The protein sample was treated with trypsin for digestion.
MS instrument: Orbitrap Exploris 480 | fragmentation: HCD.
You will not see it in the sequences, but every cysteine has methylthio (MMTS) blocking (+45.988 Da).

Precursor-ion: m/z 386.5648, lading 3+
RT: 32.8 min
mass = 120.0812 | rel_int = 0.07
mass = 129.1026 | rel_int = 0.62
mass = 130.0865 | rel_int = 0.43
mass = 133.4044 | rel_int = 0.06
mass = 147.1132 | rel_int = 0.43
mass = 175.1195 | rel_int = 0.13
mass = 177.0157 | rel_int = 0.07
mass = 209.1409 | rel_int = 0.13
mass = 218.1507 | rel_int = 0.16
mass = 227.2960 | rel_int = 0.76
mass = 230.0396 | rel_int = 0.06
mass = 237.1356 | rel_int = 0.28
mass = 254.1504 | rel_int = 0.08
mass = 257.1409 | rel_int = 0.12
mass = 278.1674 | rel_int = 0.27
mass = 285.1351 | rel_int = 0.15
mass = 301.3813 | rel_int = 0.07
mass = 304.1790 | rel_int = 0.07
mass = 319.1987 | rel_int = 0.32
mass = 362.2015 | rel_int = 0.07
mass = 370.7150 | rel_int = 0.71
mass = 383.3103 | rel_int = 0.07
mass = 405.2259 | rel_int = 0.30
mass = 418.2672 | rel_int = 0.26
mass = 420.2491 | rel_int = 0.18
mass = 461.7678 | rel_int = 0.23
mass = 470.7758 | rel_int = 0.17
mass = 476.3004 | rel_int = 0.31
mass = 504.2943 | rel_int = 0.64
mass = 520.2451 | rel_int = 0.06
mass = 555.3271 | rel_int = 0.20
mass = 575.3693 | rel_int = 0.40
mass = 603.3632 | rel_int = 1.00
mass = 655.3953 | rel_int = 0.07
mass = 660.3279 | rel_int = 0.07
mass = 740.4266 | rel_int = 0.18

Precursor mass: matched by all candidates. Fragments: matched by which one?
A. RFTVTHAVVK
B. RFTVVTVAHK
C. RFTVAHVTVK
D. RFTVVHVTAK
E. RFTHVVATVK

Best fit: D
Counting the matched b and y ions gives 4 for A, 7 for B, 4 for C, 14 for D and 6 for E.

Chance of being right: 99%
Matched peaks: 120.0812 is imm. F, 129.1026 is y1-H2O, 130.0865 is y1-NH3, 147.1132 is y1, 209.1409 is int VH-CO, 218.1507 is y2, 237.1356 is int VH, 278.1674 is y5^2, 304.1790 is b2, 319.1987 is y3, 362.2015 is b6-NH3^2, 370.7150 is b6^2, 405.2259 is b3, 418.2672 is y4, 420.2491 is b7^2, 461.7678 is b8-H2O^2, 470.7758 is b8^2, 476.3004 is a4, 504.2943 is b4, 555.3271 is y5, 575.3693 is a5, 603.3632 is b5, 740.4266 is b6